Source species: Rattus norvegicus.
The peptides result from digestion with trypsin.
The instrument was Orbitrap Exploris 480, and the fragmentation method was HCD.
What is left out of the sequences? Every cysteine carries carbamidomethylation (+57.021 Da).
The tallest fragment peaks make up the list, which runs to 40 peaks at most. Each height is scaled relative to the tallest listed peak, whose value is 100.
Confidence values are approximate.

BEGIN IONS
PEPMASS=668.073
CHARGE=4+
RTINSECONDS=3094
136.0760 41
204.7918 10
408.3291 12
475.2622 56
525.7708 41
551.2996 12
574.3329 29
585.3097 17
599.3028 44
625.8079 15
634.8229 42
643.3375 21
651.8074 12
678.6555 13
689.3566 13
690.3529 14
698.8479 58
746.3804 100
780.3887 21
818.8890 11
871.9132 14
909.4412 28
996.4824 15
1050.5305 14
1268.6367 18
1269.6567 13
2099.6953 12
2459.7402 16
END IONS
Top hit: SGLHRPVSTDFAQYNSYGDVSGGVR
Probability: 0.99
Modified residues: none
Calculated monoisotopic mass: 2668.2630 Da
Fragment assignments: 136.0760 [imm(Y)], 475.2622 [y5], 525.7708 [b10^2+], 551.2996 [b5], 574.3329 [y6], 599.3028 [b11^2+], 634.8229 [b12^2+], 689.3566 [y7], 698.8479 [b13^2+], 746.3804 [y8], 780.3887 [b14^2+], 871.9132 [b16-H2O^2+], 909.4412 [y9], 996.4824 [y10], 1050.5305 [b10], 1268.6367 [b12]